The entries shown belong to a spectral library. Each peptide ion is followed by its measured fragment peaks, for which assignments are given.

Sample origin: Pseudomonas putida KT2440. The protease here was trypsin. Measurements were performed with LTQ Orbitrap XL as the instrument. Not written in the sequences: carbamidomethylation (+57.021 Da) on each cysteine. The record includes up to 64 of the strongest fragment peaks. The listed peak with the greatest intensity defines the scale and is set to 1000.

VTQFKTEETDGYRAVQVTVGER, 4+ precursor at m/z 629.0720
766.05:1000|667.86:880 = y12++
955.46:777 = y17++|561.30:585 = y5
201.12:522 = b2|173.13:519 = a2
765.72:497|805.40:360 = y21+++
361.18:337 = y3|460.25:319 = y4
725.37:310 = y13++|775.90:310 = y14++
553.97:173|660.37:79 = y6
1019.53:79 = y18++|932.52:79
Chance of being right: 99%

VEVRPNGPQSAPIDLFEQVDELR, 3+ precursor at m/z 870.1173
1473.76:1000 = y12|1135.58:726 = b11
1035.51:581 = y8|888.44:448 = y7
326.17:443 = PID internal|1263.61:402 = y10
523.77:259 = b10-H2O++|759.40:230 = y6
737.38:215 = y12++|559.29:145 = b11-H2O++
1107.58:144 = a11|1148.58:144 = y9
532.27:143 = y4|229.12:137 = b2
183.15:129|631.34:89 = y5
417.25:75 = y3|288.20:38 = y2
977.52:36 = b9|201.12:36 = a2
Chance of being right: 99%